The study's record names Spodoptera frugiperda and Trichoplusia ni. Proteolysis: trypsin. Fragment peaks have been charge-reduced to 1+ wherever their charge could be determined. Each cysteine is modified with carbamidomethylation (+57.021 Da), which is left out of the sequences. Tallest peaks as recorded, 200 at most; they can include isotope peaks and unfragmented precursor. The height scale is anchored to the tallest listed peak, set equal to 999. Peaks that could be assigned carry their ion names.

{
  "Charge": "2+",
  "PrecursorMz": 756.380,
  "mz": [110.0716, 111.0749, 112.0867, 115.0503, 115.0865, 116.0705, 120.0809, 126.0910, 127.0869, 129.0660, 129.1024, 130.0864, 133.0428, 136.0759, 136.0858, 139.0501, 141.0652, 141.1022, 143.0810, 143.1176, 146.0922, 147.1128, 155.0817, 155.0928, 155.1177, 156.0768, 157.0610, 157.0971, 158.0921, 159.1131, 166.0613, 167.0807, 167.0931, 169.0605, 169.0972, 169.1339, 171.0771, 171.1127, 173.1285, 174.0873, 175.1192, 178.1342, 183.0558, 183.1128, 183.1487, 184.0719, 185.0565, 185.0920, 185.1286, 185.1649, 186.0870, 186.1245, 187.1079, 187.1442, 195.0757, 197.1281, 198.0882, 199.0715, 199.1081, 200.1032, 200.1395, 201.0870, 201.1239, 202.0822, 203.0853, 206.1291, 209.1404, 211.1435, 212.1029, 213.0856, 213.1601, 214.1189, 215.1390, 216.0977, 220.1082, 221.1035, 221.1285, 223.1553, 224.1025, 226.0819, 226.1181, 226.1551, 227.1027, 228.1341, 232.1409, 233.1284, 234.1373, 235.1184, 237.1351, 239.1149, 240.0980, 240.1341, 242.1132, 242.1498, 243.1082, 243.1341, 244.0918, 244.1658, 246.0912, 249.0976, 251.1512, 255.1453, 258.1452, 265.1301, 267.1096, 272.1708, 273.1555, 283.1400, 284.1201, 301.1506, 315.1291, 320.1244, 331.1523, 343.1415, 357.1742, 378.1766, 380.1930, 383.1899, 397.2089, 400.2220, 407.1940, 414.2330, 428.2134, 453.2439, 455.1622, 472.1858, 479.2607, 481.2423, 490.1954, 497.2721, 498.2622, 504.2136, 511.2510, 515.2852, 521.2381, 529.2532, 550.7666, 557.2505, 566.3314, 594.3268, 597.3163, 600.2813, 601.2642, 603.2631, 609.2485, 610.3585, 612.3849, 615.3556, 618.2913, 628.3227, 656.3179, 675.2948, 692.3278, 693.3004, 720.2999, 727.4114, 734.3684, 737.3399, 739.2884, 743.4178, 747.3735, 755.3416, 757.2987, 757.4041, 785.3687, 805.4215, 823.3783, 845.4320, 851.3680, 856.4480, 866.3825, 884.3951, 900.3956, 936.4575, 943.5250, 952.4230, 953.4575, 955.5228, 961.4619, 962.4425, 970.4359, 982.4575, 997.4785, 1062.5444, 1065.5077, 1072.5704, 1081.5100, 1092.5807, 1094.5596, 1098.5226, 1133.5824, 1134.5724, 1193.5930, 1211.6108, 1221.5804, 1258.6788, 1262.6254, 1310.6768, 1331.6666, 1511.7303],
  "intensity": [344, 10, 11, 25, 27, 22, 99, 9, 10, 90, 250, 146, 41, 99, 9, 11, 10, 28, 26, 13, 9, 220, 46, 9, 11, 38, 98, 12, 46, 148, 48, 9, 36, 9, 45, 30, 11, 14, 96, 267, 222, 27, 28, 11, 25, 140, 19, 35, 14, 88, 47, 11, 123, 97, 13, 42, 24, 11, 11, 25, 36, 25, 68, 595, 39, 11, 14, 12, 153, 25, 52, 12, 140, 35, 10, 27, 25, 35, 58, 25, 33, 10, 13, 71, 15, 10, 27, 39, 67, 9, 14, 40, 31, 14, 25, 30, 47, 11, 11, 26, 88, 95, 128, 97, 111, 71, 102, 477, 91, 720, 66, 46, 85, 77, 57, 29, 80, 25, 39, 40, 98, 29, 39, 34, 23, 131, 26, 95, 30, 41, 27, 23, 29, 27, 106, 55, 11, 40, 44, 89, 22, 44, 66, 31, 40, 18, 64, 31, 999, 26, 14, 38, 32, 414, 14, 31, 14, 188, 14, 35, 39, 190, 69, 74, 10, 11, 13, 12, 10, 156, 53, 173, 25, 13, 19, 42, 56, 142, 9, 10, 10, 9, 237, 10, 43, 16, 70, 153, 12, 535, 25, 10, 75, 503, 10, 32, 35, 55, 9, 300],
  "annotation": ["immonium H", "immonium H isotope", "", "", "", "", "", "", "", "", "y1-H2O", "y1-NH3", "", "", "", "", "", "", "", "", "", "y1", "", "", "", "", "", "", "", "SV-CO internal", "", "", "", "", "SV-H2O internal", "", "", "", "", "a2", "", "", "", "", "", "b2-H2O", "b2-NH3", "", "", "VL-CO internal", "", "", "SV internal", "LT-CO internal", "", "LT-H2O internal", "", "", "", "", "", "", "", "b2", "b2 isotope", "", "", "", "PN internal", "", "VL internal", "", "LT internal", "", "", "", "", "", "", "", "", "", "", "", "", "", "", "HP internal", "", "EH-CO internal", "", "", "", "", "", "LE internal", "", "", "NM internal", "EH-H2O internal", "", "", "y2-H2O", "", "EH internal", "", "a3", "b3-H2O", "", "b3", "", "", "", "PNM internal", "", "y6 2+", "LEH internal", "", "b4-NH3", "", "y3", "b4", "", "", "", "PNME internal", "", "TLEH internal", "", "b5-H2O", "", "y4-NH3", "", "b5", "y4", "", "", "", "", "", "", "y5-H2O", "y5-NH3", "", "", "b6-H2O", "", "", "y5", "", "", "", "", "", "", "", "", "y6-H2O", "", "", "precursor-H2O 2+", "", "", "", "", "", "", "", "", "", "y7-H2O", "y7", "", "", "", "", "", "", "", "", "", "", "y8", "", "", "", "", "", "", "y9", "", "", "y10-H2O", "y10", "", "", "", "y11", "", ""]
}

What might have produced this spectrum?
NSVLTLEHPNMEK
Match confidence: secure, 99%

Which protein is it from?
Mitochondrial amidoxime reducing component 2 (LOC118275502, A0A9R0DDQ3, Spodoptera frugiperda), residues 109 to 121; number of other genes with the same peptide: 1.

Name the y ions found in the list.
y1, y3, y4, y5, y6, y7, y8, y9, y10 and y11.

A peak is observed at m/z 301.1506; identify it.
The peak at m/z 301.1506 belongs to b3, i.e. the first 3 residues (NSV), charge 1+.